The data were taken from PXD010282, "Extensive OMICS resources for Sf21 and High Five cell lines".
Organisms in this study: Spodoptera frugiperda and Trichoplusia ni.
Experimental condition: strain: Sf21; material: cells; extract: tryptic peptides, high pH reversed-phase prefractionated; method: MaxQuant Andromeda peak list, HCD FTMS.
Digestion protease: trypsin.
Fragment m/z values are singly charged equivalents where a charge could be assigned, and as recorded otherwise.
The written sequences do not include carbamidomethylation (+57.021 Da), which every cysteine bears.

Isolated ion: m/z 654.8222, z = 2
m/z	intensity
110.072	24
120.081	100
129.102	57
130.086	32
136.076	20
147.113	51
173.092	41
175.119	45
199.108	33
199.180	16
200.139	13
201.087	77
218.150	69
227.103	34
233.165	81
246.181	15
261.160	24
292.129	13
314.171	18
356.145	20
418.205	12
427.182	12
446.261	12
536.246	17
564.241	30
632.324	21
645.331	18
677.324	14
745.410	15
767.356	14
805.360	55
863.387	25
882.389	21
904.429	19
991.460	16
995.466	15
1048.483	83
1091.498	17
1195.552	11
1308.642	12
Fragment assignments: 175.119: y1 +R, 418.205: y3 +QD, 645.331: y5 +NL, 805.360: y6 +C, 904.429: y7 +V, 991.460: y8 +S, 1048.483: y9 +G, 1195.552: y10 +F, 261.160: b2 +LF, 233.165: a2, 1308.642: precursor, 292.129: internal-FGS, 120.081: imm. F
Suggested sequence: LFGSVCNLQDR (99%)
Elemental formula: C55H89N17O18S | Monoisotopic mass: 1307.6292 Da | Cleavages seen: 8 of 10 | Measured neutral mass: 1307.630 Da | Order taken from the database: N7-L8, Q9-D10